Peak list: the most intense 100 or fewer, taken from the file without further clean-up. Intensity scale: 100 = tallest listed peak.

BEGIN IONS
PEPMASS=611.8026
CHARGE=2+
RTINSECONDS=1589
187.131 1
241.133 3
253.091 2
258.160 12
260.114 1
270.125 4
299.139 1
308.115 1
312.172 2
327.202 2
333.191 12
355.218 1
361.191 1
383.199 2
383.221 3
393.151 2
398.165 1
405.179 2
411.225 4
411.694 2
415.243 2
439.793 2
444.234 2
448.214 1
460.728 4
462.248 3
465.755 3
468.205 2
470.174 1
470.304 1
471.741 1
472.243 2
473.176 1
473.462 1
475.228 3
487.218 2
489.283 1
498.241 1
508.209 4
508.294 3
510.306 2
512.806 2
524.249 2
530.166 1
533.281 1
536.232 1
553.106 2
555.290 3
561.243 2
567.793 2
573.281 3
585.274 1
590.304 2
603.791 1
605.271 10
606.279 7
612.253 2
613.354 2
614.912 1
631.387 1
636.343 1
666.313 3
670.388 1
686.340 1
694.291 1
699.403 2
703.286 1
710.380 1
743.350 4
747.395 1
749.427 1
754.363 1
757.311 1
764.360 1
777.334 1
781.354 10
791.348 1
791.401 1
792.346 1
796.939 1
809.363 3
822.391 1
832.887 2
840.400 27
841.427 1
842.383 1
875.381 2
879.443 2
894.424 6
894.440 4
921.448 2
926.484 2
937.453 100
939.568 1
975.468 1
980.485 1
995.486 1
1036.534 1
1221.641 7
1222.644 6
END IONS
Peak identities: 333.191: y(2), 448.214: y(3), 585.274: y(4), 743.350: y(6), 840.400: y(7), 937.453: y(8), 1036.534: y(9), 822.391: y(7)-18, 411.694: y(7)-18^2, 462.248: b(4)-18, 258.160: a(2), 355.218: a(3), 605.271: internal PPGTHD, 694.291: internal PGTHDW, 606.279: internal PPGTHD M+1
Peptide call: WVPPGTHDWK
Probability: 99%
Elemental formula: C59H79N15O14
Calculated mass: 1221.5931 Da
Taxon: Caulobacter vibrioides
Order not shown by the fragments: G5-T6, W9-K10

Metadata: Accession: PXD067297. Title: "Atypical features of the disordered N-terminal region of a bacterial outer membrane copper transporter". The material is from Caulobacter vibrioides NA1000. Sample details: strain: NA1000; medium: PYE. Proteolytic enzyme: trypsin. Mass spectrometer: timsTOF Pro.